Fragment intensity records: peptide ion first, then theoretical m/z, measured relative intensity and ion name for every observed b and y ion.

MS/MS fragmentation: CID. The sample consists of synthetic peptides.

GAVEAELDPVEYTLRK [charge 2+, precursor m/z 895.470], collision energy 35
303.214	10	y2
357.177	14	b4
416.298	8	y3
428.214	28	b5
503.290	19	y8++
517.346	36	y4
557.257	66	b6
560.803	4	y9++
617.346	10	y10++
670.341	62	b7
680.409	107	y5
681.867	23	y11++
717.385	80	y12++
781.907	54	y13++
785.368	167	b8
809.452	59	y6
822.417	4	b15++
831.441	41	y14++
866.959	22	y15++
882.420	4	b9
908.520	8	y7
981.489	16	b10
1005.573	999	y8
1110.531	34	b11
1120.600	287	y9
1233.684	162	y10
1273.595	15	b12
1362.726	78	y11
1374.642	6	b13
1433.763	47	y12
1487.726	3	b14
1562.806	21	y13
1643.828	9	b15
1661.875	9	y14

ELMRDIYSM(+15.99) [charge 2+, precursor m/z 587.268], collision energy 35
166.053	42	y1
243.134	46	b2
253.085	923	y2
374.174	12	b3
416.149	999	y3
461.229	15	b7++
466.204	23	y7++
504.745	42	b8++
529.233	36	y4
530.276	71	b4
644.260	53	y5
645.302	56	b5
758.387	657	b6
800.361	107	y6
921.450	822	b7
931.401	158	y7
1008.482	343	b8
1044.485	1	y8

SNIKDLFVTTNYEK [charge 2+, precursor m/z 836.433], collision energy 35
276.155	32	y2
315.166	83	b3
427.716	14	y7++
439.219	83	y3
443.261	36	b4
459.258	6	b8++
501.251	7	y8++
553.262	141	y4
558.288	229	b5
560.306	10	b10++
615.306	3	y10++
617.327	40	b11++
654.309	305	y5
671.372	292	b6
679.354	365	y11++
698.859	51	b12++
735.896	271	y12++
755.357	852	y6
763.380	28	b13++
792.917	67	y13++
818.441	558	b7
854.425	541	y7
917.509	340	b8
1001.494	839	y8
1018.557	124	b9
1114.578	438	y9
1119.604	79	b10
1229.605	999	y10
1233.647	77	b11
1357.700	276	y11
1396.711	64	b12
1470.784	24	y12
1525.753	92	b13
1584.827	1	y13